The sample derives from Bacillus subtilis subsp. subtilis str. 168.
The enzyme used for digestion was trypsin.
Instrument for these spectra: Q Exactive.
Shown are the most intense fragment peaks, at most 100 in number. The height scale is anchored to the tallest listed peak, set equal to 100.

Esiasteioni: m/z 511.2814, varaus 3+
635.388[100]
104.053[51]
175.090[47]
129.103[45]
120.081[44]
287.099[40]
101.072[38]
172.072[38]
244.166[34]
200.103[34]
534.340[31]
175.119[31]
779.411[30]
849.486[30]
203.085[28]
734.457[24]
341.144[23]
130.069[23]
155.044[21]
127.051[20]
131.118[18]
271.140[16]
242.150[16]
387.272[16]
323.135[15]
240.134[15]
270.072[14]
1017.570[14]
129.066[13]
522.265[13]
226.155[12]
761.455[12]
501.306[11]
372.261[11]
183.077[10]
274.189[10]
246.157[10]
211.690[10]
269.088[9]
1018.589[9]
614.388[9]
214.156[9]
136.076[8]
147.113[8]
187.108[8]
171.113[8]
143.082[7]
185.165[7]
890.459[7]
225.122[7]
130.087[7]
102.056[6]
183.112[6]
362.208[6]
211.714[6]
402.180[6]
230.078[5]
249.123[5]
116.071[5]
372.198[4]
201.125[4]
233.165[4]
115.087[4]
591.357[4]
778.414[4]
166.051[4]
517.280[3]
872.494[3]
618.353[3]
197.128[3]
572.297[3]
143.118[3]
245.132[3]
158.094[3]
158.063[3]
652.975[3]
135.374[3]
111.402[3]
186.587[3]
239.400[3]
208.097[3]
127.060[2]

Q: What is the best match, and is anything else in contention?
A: MAAQIGAQFLEKPK
Certainty: 99%
Could also be: none close

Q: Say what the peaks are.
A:
y1 147.113
y2 244.166
y3 372.261
y4 501.306
y5 614.388
y6 761.455
y9 1017.570
b2 203.085
b4 402.180
y1-H2O 129.103
y1-NH3 130.087
y2-H2O 226.155
y4-H2O++ 242.150
y7-NH3 872.494
a2 175.090
internal AAQ 271.140
immonium Q 101.072
immonium E 102.056
immonium M 104.053
immonium F 120.081

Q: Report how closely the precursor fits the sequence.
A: Taking 511.2816 as the calculated m/z, the error equals -0.3 ppm.

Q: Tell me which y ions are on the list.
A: y1, y2, y3, y4, y5, y6 and y9.

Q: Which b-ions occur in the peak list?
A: b2 and b4.